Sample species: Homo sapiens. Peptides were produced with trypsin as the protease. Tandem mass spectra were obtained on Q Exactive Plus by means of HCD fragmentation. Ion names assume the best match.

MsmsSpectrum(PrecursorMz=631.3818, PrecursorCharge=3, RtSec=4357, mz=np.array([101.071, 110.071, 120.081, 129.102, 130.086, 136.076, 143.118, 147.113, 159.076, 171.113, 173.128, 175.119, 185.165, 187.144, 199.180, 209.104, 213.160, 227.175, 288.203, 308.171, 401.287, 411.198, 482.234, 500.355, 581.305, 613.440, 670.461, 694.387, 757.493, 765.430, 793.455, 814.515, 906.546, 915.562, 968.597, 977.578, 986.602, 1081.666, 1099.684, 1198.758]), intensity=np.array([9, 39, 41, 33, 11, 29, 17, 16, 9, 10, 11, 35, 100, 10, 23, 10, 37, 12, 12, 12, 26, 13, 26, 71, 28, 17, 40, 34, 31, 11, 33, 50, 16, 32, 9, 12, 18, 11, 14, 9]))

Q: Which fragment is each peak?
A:
185.165: a2
500.355: y4
814.515: y8
670.461: y6
110.071: imm(H)
213.160: b2
175.119: y1
694.387: b7
793.455: b8
915.562: y9
757.493: y7
401.287: y3
199.180: internal II-CO
986.602: y10
613.440: y5
143.118: internal AV-CO
906.546: b9
1099.684: y11
411.198: internal SSVH
227.175: internal II
308.171: internal VHA
977.578: b10
288.203: y2
1081.666: y11-H2O
209.104: internal HA
171.113: internal AV
968.597: y10-H2O
159.076: internal TG
1198.758: y12

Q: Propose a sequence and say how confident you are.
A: LVSSVHAVLATGSGIVIIR
Confidence: very high
Runners-up: -

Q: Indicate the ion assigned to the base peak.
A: For m/z 185.165, the assignment is a2: the first 2 residues (LV), charge 1+, minus CO.